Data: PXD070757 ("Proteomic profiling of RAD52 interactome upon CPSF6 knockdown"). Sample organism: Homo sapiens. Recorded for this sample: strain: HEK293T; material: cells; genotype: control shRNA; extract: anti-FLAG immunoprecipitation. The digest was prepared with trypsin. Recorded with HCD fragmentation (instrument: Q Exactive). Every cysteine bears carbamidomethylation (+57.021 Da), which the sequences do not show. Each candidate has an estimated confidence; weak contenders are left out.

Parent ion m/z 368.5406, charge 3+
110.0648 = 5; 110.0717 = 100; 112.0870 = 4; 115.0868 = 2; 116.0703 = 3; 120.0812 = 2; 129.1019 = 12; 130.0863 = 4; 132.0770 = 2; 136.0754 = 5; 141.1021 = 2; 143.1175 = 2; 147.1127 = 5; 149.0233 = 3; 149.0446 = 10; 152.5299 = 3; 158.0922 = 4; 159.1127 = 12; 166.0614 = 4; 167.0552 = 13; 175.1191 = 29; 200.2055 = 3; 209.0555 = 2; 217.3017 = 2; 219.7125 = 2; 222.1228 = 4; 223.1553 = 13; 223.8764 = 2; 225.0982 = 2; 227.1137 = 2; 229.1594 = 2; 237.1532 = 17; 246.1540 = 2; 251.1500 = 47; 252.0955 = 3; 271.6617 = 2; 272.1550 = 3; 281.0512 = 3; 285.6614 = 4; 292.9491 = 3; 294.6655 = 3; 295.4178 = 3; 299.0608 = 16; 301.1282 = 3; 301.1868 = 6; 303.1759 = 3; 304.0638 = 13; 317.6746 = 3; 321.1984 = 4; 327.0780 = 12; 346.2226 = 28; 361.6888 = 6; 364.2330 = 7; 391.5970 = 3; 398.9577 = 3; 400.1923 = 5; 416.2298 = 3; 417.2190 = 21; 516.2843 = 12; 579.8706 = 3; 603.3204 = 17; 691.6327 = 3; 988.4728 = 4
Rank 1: HLLHSVNQR - 0.99
Elemental formula: C47H78N18O13
Theoretical neutral mass: 1102.5996 Da
Precursor mass error: +0.4 ppm
Explained intensity: 58%
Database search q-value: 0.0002
From protein: Kelch domain-containing protein 2 (KLHDC2, Q9Y2U9)
Position in protein: 389-397
Protein's organism: Homo sapiens
Order taken from the database: H1-L2
Ions assigned:
  110.0717 Imm-H
  112.0870 Imm-R-NH3
  158.0922 y1-NH3
  175.1191 y1
  223.1553 a2
  225.0982 internal-HS
  251.1500 b2
  285.6614 b5-H2O++
  294.6655 b5++
  303.1759 y2
  346.2226 b3-H2O
  361.6888 y6-H2O++
  364.2330 b3
  400.1923 y3-NH3
  417.2190 y3
  516.2843 y4
  603.3204 y5